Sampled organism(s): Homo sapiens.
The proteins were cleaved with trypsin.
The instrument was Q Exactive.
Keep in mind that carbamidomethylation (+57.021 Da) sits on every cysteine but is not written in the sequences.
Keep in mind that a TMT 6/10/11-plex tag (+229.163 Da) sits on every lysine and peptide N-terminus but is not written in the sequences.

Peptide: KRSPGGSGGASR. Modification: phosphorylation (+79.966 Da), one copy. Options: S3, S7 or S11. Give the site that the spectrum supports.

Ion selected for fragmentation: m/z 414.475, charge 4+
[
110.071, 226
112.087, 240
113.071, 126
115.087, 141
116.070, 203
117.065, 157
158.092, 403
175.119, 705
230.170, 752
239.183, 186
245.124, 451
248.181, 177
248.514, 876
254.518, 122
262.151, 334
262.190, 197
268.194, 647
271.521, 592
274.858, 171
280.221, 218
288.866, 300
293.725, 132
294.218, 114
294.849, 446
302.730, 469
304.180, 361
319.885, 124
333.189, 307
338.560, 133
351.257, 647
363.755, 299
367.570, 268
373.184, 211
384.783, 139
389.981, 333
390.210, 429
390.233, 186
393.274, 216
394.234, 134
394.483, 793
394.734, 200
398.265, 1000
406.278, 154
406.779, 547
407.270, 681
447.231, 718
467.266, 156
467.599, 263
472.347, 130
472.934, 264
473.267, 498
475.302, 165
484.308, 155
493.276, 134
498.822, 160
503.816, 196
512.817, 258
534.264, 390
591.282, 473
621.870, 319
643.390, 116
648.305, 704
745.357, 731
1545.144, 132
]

The modification is placed on S3, which gives KRS[+79.9663]PGGSGGASR. Ion evidence (y7 at 591.282, y8 at 648.305 and y9 at 745.357) fits S3, not S7. The site that agrees with y5 at 447.231, y8 at 648.305 and y9 at 745.357 is S3 and not S11.

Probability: 0.99
Annotated peaks:
- 248.514: b2³⁺
- 230.170: cleaved tag
- 745.357: y9
- 447.231: y5
- 175.119: y1
- 648.305: y8
- 406.779: b3-H3PO4²⁺
- 591.282: y7
- 245.124: y2-NH3
- 390.210: y4
- 158.092: y1-NH3
- 534.264: y6
- 304.180: b3³⁺
- 262.151: y2
- 389.981: precursor-H3PO4⁴⁺
- 333.189: y3
- 363.755: b2-NH3²⁺
- 112.087: Imm-R-NH3
- 373.184: y9²⁺
- 390.233: precursor-H3PO4⁴⁺ 13C
- 294.218: b1²⁺